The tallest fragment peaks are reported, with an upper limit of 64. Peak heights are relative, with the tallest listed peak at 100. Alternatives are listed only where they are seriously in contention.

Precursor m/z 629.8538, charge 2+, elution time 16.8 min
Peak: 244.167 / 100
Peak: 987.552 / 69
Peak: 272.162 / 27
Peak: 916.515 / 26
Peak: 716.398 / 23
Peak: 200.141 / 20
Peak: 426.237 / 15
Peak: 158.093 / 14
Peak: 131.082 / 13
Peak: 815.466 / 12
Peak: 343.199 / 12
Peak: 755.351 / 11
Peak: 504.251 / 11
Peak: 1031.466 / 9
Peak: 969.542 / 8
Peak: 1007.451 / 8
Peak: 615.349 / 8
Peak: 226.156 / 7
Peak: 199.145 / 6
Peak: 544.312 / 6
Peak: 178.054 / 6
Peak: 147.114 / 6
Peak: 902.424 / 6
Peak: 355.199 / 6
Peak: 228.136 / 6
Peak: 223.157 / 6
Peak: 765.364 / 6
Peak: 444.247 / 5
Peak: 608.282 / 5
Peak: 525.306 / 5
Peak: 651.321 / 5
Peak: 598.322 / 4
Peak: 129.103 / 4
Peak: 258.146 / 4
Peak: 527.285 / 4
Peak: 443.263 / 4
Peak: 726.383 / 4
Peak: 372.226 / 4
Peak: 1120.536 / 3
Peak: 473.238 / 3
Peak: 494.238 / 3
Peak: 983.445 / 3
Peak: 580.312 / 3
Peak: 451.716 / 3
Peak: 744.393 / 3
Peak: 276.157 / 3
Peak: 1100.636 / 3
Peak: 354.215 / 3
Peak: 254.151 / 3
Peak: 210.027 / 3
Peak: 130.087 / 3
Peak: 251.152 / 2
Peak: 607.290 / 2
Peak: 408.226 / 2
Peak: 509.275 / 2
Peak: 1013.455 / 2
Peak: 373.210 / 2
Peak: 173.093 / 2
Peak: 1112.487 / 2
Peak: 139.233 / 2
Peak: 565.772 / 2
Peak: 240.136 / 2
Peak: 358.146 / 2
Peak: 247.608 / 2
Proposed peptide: [+57.0215]-TIATVTATAQPK
Confidence in the match: 0.80
Also possible: none
Fragment matches: 129.103 [y1-H2O]; 130.087 [y1-NH3]; 131.082 [a1]; 147.114 [y1]; 173.093 [int. AT]; 226.156 [y2-H2O]; 244.167 [y2]; 254.151 [b2-H2O]; 272.162 [b2]; 343.199 [b3]; 354.215 [y3-H2O]; 355.199 [y3-NH3]; 372.226 [y3]; 373.210 [int. ATVT]; 426.237 [b4-H2O]; 443.263 [y4]; 444.247 [b4]; 525.306 [b5-H2O]; 527.285 [y5-NH3]; 544.312 [y5]; 598.322 [y6-NH3]; 615.349 [y6]; 716.398 [y7]; 815.466 [y8]; 916.515 [y9]; 969.542 [y10-H2O]; 987.552 [y10]; 1100.636 [y11]

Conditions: The biological material was derived from Candidatus Kuenenia stuttgartensis. Recorded for this sample: run type: fraction series; strain: CSTR1; material: cell extract; extract: size exclusion fraction F17 (0.5 mL); fraction: F17. For digestion, trypsin was used. Instrument and fragmentation method: Orbitrap Fusion, HCD.